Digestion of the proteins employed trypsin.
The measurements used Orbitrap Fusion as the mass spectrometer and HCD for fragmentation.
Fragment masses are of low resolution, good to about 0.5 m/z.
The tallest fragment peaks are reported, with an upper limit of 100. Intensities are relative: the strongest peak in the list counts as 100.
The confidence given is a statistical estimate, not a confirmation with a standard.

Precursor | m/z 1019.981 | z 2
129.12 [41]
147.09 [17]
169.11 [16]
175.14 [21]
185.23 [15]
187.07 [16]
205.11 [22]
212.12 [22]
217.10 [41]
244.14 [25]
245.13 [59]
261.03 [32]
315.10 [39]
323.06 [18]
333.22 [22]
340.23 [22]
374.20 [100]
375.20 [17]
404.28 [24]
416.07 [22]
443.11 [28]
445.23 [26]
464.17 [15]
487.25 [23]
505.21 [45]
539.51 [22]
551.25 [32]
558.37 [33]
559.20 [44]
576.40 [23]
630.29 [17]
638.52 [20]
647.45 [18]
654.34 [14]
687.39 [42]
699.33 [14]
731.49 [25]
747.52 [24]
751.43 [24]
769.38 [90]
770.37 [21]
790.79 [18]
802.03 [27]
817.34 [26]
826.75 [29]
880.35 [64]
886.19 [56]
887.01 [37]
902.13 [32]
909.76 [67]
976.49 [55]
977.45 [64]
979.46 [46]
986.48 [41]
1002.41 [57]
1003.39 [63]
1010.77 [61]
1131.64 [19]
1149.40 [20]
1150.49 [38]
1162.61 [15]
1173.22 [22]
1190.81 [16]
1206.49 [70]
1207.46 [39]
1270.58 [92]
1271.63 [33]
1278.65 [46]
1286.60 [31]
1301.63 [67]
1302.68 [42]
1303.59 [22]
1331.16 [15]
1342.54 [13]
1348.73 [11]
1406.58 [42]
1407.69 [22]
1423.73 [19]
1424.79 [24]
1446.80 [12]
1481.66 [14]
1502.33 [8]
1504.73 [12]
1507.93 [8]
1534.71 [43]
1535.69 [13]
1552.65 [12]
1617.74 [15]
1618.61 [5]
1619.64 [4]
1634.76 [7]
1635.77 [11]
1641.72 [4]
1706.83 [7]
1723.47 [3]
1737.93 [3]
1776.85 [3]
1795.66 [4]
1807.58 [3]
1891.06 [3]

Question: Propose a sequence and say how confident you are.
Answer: LMEIAQQQHAQQQTAGADA
ID confidence: very strong
Other possibilities: n/a

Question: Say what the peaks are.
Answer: 187.07 y2-H2O; 205.11 y2; 217.10 a2; 245.13 b2; 315.10 y4-H2O; 333.22 y4; 374.20 b3; 375.20 b3 isotope; 404.28 y5; 487.25 b4; 505.21 y6; 558.37 b5; 1010.77 parent-H2O 2+; 1150.49 b10; 1278.65 b11; 1406.58 b12; 1407.69 b12 isotope; 1481.66 y14; 1534.71 b13; 1552.65 y15; 1617.74 b14-H2O; 1618.61 b14-H2O isotope; 1635.77 b14; 1706.83 b15; 1776.85 y17-H2O

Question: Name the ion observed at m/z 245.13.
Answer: You are looking at b2 at m/z 245.13, which corresponds to the first 2 residues (LM), charge 1+.

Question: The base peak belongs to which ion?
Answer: At m/z 374.20 the ion is b3, which denotes the first 3 residues (LME), charge 1+.

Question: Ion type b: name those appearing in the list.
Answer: b2, b3, b4, b5, b10, b11, b12, b13, b14 and b15.

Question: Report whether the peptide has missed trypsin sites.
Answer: None.